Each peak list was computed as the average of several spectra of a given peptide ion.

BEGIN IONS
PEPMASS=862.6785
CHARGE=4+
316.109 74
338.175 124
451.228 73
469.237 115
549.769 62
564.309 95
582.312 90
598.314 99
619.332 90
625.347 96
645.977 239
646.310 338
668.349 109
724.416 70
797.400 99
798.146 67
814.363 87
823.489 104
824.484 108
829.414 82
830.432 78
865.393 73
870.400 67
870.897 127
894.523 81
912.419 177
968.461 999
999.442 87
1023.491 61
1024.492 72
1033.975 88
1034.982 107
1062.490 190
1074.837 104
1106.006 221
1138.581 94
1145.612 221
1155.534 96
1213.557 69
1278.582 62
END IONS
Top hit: LLPEATVVAEDVSGMPVLC[+57.0215]RPVDEGGVGFDYR
Confidence in the match: 0.90
Modifications: carbamidomethylation on C19
Molecular formula: C151H239N39O49S2
Residues whose order the peaks leave open: L1-T6, E10-D11, P16-D23, G25-D30, Y31-R32
Peak identities:
mz,ion
316.109,AED internal
338.175,y(2)
625.347,b(6)
645.977,y(17)+++
646.310,y(17)+++ isotope
724.416,b(7)
823.489,b(8)
824.484,b(8) isotope
870.400,y(8)
894.523,b(9)
968.461,y(17)++
999.442,y(9)
1033.975,y(18)++
1062.490,y(19)++
1106.006,y(20)++
1138.581,b(11)
1155.534,y(21)++

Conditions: Sampled organism(s): Zea mays. The experiment used CID for fragmentation.